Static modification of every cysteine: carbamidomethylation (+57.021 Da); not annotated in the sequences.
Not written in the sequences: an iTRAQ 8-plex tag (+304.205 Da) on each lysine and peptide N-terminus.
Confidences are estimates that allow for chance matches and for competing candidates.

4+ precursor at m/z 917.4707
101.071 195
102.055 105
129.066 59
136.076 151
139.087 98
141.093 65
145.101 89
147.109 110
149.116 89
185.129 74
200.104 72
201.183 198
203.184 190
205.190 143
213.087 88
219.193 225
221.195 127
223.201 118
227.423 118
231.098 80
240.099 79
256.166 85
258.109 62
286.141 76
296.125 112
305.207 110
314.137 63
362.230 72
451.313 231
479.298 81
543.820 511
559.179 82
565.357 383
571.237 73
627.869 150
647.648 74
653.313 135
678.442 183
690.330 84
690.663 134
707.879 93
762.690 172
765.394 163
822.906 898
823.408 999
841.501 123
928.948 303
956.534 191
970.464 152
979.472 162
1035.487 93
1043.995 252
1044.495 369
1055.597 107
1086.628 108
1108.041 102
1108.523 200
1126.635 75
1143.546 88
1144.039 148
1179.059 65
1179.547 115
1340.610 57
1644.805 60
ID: GYKEPACDDPDTEQAALAAVDYINK
Est. probability: 0.99
Lower-ranked matches: none
Formula: C139[13C]21H252N39[15N]3O53S | Calculated monoisotopic mass: 3665.8651 Da | Error: -3.1 ppm | Matched intensity: 71% | Bonds covered: 19 of 24 | Observed mass: 3665.854 Da | Termini: one end was not made by the enzyme | Stretches of unproven order: Y2-K3, P5-A6, P10-D11, Q14-A15, L17-A18
Fragment assignments:
101.071 195 imm Q
102.055 105 imm E
129.066 59 unassigned
136.076 151 imm Y
139.087 98 unassigned
141.093 65 unassigned
145.101 89 unassigned
147.109 110 unassigned
149.116 89 unassigned
185.129 74 int. AL
200.104 72 int. QA
201.183 198 unassigned
203.184 190 unassigned
205.190 143 unassigned
213.087 88 int. DP
219.193 225 unassigned
221.195 127 unassigned
223.201 118 unassigned
227.423 118 unassigned
231.098 80 int. TE
240.099 79 int. EQ-H2O
256.166 85 int. AAL
258.109 62 int. EQ
286.141 76 int. AVD
296.125 112 unassigned
305.207 110 unassigned
314.137 63 unassigned
362.230 72 b1
451.313 231 y1
479.298 81 b3^2
543.820 511 b4^2
559.179 82 int. PACDD
565.357 383 y2
571.237 73 int. PDTEQ
627.869 150 b6^2
647.648 74 unassigned
653.313 135 unassigned
678.442 183 y3
690.330 84 unassigned
690.663 134 unassigned
707.879 93 b7^2
762.690 172 unassigned
765.394 163 b8^2
822.906 898 b9^2
823.408 999 b9^2 M+1
841.501 123 y4
928.948 303 b11^2
956.534 191 y5
970.464 152 b12-H2O^2
979.472 162 b12^2
1035.487 93 b13-NH3^2
1043.995 252 b13^2
1044.495 369 b13^2 M+1
1055.597 107 y6
1086.628 108 b4
1108.041 102 unassigned
1108.523 200 unassigned
1126.635 75 y7
1143.546 88 b15^2
1144.039 148 b15^2 M+1
1179.059 65 b16^2
1179.547 115 unassigned
1340.610 57 unassigned
1644.805 60 b9

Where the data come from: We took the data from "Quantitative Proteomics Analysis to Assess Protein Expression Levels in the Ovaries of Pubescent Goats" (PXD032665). The sample under study is from Capra hircus. The sample: strain: Anhui white goat; material: ovary; itraq mix: prepubertal and pubertal ovaries. The digestion used trypsin. Which instrument? Q Exactive HF.